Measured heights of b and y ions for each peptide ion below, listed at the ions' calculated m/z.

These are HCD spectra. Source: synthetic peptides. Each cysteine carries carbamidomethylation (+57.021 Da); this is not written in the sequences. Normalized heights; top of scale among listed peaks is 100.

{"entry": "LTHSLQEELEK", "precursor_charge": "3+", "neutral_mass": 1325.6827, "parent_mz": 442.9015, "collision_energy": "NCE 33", "mz": [975.499, 680.373, 647.325, 607.307, 556.783, 552.314, 518.282, 439.230, 389.239, 352.198, 276.155, 220.119, 215.139, 147.113], "intensity": [9, 7, 40, 8, 6, 11, 17, 28, 28, 11, 32, 4, 36, 100], "ion": ["y8+", "b6+", "y5+", "y10++", "y9++", "b5+", "y4+", "b4+", "y3+", "b3+", "y2+", "b4++", "b2+", "y1+"]}

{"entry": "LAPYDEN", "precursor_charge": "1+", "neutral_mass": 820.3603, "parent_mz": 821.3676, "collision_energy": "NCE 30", "mz": [708.284, 689.314, 637.246, 560.271, 540.194, 377.130, 282.181, 133.061], "intensity": [4, 4, 100, 1, 2, 4, 2, 2], "ion": ["y6+", "b6+", "y5+", "b5+", "y4+", "y3+", "b3+", "y1+"]}

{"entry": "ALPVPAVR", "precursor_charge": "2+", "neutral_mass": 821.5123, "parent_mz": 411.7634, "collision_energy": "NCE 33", "mz": [638.398, 541.346, 442.277, 345.224, 319.703, 282.181, 274.187, 221.642, 185.128, 175.119], "intensity": [54, 6, 100, 2, 2, 2, 1, 10, 6, 11], "ion": ["y6+", "y5+", "y4+", "y3+", "y6++", "b3+", "y2+", "y4++", "b2+", "y1+"]}